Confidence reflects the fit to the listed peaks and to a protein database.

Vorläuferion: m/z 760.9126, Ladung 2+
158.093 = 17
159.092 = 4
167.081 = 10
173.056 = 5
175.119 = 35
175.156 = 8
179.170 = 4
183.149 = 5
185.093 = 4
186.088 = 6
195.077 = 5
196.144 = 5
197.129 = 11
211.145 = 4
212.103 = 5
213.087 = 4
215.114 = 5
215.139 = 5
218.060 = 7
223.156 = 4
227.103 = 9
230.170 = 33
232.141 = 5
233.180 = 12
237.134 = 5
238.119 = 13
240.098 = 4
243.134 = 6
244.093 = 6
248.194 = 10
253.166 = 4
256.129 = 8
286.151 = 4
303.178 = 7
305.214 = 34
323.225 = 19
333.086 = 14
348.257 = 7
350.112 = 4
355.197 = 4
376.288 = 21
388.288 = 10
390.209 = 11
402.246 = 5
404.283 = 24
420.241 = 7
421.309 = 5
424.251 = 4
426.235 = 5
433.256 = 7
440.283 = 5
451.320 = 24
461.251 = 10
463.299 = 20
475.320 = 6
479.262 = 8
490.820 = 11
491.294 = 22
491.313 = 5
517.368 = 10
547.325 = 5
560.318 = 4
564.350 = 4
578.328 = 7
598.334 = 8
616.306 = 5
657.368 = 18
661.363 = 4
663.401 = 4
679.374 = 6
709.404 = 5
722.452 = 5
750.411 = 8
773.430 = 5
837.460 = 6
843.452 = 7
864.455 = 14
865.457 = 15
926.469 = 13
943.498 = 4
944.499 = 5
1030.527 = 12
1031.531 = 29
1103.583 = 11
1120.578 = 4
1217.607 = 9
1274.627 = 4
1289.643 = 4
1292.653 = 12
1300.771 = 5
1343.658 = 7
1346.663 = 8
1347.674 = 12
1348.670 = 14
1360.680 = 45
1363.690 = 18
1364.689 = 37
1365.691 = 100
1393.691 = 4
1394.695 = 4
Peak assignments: 175.119 y1 | 232.141 y2 | 303.178 y3 | 402.246 y4 | 560.318 y6 | 657.368 y7 | 943.498 y10 | 1030.527 y11 | 491.294 b1 | 578.328 b2 | 679.374 b3 | 750.411 b4 | 864.455 b5 | 158.093 y1-NH3 | 215.114 y2-NH3 | 286.151 y3-NH3 | 926.469 y10-NH3 | 661.363 b3-H2O | 463.299 a1 | 238.119 int. PSA-H2O | 256.129 int. PSA | 355.197 int. PSAV | 426.235 int. PSAVA | 159.092 imm(W) | 305.214 intact tag | 865.457 b5 isotope | 944.499 y10 isotope
Best hit: (+304.21)-WSTANPSAVAGR (0.99)
Modifications: a TMTpro tag on the N-terminus
Elemental formula: C60[13C]7H106N18[15N]2O20
Monoisotopic mass: 1519.8068 Da
Precursor mass error: +2.5 ppm
Species: Rattus norvegicus
Measured neutral mass: 1519.811 Da
Order not fixed by the main ion series: S7-A8

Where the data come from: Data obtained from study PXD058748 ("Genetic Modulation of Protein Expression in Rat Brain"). Taxonomy: Rattus norvegicus. Proteins were proteolysed with trypsin. Spectra were recorded on Orbitrap Fusion using HCD fragmentation.